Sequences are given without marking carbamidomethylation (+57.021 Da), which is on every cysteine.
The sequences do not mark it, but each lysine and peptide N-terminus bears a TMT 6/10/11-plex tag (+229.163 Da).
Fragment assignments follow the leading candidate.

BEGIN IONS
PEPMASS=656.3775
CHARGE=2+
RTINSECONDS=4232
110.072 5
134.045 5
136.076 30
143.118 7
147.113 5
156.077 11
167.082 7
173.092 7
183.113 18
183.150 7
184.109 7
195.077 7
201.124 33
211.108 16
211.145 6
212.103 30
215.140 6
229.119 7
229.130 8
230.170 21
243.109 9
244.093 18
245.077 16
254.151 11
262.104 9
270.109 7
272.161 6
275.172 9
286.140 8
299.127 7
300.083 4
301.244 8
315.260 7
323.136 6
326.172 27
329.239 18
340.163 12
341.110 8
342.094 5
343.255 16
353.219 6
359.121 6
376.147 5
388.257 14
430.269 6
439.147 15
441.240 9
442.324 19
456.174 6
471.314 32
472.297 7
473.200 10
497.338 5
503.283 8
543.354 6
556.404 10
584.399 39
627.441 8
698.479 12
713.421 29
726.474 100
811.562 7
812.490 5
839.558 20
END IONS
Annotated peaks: 134.045 is y1, 262.104 is y2, 376.147 is y3, 473.200 is y4, 343.255 is b1, 471.314 is b2, 584.399 is b3, 726.474 is b5, 839.558 is b6, 244.093 is y2-H2O, 245.077 is y2-NH3, 359.121 is y3-NH3, 456.174 is y4-NH3, 315.260 is a1, 556.404 is a3, 698.479 is a5, 811.562 is a6, 340.163 is internal PNQ, 353.219 is internal AALP, 230.170 is intact tag
Leading candidate: LQLAALPNQD [99%]
PTMs: only the fixed ones
Calculated mass: 1310.7397 Da
Backbone bonds with an ion: 8 of 9
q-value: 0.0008
Protein: Superoxide dismutase [Mn], mitochondrial (Sod2, Q00637)
Position in protein: 151-160
Taxon: Drosophila melanogaster
Neutral mass: 1310.740 Da
Order not fixed by the main ion series: none

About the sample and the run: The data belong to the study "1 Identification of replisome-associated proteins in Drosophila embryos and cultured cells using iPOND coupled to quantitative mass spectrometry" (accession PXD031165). The biological source of the sample is Drosophila melanogaster. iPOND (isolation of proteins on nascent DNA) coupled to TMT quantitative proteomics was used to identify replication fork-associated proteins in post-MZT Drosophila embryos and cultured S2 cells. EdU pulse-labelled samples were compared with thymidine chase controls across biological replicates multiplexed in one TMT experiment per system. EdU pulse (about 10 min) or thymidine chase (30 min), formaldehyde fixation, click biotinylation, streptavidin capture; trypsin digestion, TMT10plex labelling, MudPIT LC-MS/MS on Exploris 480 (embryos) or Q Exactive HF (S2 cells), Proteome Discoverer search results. The sample: extract: iPOND streptavidin pull-down of EdU-labelled nascent chromatin; multiplexed conditions: EdU pulse and thymidine chase replicates. Digestion was done with trypsin. Fragmentation: HCD.